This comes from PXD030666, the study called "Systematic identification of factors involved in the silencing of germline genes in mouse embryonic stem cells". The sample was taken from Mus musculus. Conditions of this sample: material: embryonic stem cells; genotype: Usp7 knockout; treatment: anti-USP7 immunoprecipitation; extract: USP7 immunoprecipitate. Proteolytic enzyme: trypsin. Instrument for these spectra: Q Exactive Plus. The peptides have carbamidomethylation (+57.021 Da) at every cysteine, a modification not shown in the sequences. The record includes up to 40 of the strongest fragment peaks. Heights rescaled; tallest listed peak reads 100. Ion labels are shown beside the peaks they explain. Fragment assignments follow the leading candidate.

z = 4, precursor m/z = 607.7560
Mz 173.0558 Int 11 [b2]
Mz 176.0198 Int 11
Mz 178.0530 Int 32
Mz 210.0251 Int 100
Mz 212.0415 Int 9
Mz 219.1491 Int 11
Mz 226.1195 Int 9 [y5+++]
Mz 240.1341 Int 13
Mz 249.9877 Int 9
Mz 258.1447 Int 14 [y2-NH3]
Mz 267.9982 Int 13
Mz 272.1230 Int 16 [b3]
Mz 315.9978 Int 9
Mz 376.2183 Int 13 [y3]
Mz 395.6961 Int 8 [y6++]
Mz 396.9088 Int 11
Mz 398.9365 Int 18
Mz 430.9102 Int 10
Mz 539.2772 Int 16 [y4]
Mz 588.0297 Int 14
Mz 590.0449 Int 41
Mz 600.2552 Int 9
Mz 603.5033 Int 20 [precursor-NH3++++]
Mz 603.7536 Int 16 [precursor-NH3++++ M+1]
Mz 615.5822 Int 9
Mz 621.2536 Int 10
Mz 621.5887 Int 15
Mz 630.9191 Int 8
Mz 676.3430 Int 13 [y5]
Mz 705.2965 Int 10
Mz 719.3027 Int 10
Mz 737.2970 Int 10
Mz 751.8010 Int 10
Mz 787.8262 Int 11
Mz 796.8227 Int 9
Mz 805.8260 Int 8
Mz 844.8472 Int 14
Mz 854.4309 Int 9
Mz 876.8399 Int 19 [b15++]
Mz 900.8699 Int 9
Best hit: GDVFTCSVM[+15.9949]HEALHNHYTQK with a calcium ion in place of two protons (+37.947 Da); the site is not settled (40%)
Neutral mass: 2426.995 Da